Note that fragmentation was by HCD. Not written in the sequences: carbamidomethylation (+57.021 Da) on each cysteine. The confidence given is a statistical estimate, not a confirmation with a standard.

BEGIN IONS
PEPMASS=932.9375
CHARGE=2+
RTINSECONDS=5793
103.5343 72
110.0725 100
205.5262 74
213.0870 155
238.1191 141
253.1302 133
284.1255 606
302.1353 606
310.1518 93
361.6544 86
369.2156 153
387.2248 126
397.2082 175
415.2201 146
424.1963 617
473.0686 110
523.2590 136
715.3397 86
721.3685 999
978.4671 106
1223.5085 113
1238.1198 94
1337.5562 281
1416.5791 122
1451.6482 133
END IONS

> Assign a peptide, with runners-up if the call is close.
#1 ETAILDDEEQPTVGGGPH - 99%

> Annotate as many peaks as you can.
110.0725,H immonium
213.0870,b2-H2O
253.1302,y2
284.1255,b3-H2O
302.1353,b3
310.1518,y3
387.2248,a4
397.2082,b4-H2O
415.2201,b4
424.1963,y5
523.2590,y6
721.3685,y8
978.4671,y10
1337.5562,y13

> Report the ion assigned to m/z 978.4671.
That peak, m/z 978.4671, is y10: the last 10 residues (EQPTVGGGPH), charge 1+.

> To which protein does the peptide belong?
Tensin-2 (TNS2, Q63HR2), residues 560 to 577.